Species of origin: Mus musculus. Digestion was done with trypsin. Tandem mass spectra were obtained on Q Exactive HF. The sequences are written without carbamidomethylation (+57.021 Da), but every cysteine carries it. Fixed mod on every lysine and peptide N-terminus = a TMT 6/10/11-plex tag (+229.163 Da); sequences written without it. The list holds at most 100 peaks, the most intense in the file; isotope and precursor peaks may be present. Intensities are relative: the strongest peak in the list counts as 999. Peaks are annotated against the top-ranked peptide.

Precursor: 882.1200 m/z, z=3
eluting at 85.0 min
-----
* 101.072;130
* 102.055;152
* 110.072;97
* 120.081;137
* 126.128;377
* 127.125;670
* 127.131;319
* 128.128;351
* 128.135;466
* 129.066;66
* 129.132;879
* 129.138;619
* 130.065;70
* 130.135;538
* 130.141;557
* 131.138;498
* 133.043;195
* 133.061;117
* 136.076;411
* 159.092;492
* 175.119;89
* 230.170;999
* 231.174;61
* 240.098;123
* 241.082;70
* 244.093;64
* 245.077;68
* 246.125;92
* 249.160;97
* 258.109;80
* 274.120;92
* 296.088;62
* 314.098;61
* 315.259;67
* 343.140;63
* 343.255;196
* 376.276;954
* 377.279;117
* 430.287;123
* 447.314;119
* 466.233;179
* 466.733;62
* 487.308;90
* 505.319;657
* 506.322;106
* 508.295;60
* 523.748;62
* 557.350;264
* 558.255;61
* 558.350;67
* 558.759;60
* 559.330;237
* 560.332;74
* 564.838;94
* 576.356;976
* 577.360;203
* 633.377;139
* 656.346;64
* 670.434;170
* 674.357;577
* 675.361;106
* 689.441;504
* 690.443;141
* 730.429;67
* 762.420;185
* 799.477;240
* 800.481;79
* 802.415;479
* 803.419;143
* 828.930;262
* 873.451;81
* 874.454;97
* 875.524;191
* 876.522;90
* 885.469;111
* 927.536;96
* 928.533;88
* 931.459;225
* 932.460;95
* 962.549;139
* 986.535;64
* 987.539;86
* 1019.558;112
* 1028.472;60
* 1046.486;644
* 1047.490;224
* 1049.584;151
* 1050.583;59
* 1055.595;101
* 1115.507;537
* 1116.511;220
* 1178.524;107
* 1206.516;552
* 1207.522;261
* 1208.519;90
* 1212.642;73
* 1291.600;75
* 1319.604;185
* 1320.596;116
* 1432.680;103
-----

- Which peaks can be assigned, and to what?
  y1+ +K (376.28), y2+ +E (505.32), y3+ +A (576.36), y4+ +L (689.44), y5+ +W (875.52), y6+ +S (962.55), y7+ +S (1049.58), y8+ +Y (1212.64), b1+ +L (343.26), b2+ +S (430.29), b3+ +E (559.33), b4+ +D (674.36), b5+ +Q (802.42), b6+ +E (931.46), b7+ +D (1046.49), b8+ +C (1206.52), b9+ +I (1319.60), b10+ +L (1432.68), y2-H2O+ (487.31), y3-H2O+ (558.35), b4-H2O+ (656.35), b7-H2O+ (1028.47), a1+ (315.26), a8+ (1178.52), a9+ (1291.60), QE-H2O internal (240.10), DQ internal (244.09), ED internal (245.08), CI-CO internal (246.13), QE internal (258.11), CI internal (274.12), imm. Q (101.07), imm. E (102.06), imm. C(cam) (133.04), imm. Y (136.08), imm. W (159.09), tag ion (230.17), reporter ion (126.13), reporter ion (127.13), reporter ion (127.13), reporter ion (128.13), reporter ion (128.14), reporter ion (129.13), reporter ion (129.14), reporter ion (130.14), reporter ion (130.14), reporter ion (131.14), tag ion M+1 (231.17), y1+ M+1 (377.28), y2+ M+1 (506.32), b3+ M+1 (560.33), y3+ M+1 (577.36), b4+ M+1 (675.36), y4+ M+1 (690.44), b5+ M+1 (803.42), y5+ M+1 (876.52), b6+ M+1 (932.46), b7+ M+1 (1047.49), y7+ M+1 (1050.58), b8+ M+1 (1207.52), b8+ M+2 (1208.52), b9+ M+1 (1320.60)

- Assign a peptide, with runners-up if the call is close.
  LSEDQEDCILYSSWLAEK
Confidence: 90%

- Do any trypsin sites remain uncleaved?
  None.

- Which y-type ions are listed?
  y1, y2, y3, y4, y5, y6, y7 and y8.

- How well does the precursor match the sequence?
  Using the theoretical m/z of 882.1121, one obtains an error of +9.0 ppm.